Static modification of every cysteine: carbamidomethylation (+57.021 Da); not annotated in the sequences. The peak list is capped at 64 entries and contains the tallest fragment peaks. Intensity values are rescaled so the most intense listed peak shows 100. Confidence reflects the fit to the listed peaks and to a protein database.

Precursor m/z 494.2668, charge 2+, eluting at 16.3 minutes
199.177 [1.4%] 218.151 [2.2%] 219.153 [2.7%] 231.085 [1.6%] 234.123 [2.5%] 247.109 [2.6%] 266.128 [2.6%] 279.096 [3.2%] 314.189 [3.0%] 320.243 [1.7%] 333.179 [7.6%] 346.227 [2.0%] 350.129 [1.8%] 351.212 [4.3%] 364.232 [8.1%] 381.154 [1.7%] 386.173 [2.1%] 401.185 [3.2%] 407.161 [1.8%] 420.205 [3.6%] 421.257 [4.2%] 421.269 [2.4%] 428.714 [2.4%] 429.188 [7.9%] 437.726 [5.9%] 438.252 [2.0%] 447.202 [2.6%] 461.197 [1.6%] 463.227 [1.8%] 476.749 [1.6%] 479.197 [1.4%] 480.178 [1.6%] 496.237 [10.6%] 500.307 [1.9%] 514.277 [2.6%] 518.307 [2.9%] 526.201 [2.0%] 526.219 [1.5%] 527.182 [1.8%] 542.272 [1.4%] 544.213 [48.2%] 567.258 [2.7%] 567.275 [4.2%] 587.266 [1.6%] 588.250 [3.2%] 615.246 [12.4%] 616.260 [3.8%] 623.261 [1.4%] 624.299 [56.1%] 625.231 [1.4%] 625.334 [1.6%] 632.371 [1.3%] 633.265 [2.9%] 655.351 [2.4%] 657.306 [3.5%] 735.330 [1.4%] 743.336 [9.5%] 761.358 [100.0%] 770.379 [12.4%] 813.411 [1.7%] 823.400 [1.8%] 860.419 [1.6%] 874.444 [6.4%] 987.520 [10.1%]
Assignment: LIHGAYDAK
How sure: 99%
Alternatives: nothing close
PTMs: none | Molecular formula: C45H70N12O13 | Precursor mass error: +0.5 ppm | Intensity explained: 63% | Cleavages seen: 7 of 8 | From protein: Homogentisate 1,2-dioxygenase (hmgA, B8H072) | Position in protein: 336-344 | Precursor neutral mass: 986.519 Da | Peptide ends: one end was not made by the enzyme | Order taken from the database: A8-K9
Peaks accounted for: a2 at 199.177 | y2 at 218.151 | int. YD at 279.096 | y3 at 333.179 | b3-H2O at 346.227 | b3 at 364.232 | b4 at 421.257 | y8-H2O++ at 428.714 | int. HGAY at 429.188 | y8++ at 437.726 | y4 at 496.237 | y5 at 567.275 | y6 at 624.299 | b6 at 655.351 | y7-H2O at 743.336 | y7 at 761.358 | b7 at 770.379 | b8-H2O at 823.400 | y8 at 874.444 | parent at 987.520

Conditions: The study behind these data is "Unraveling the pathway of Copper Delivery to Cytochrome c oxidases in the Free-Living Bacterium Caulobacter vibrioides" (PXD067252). This sample is of Caulobacter vibrioides NA1000 origin. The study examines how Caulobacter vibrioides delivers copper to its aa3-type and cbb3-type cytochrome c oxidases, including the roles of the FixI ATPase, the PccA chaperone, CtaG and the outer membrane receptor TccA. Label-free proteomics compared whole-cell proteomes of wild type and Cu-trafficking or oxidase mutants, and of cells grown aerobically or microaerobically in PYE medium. Conditions of this sample: strain: NA1000; material: whole cells. Protease used: trypsin. What were the spectra measured on? timsTOF Pro.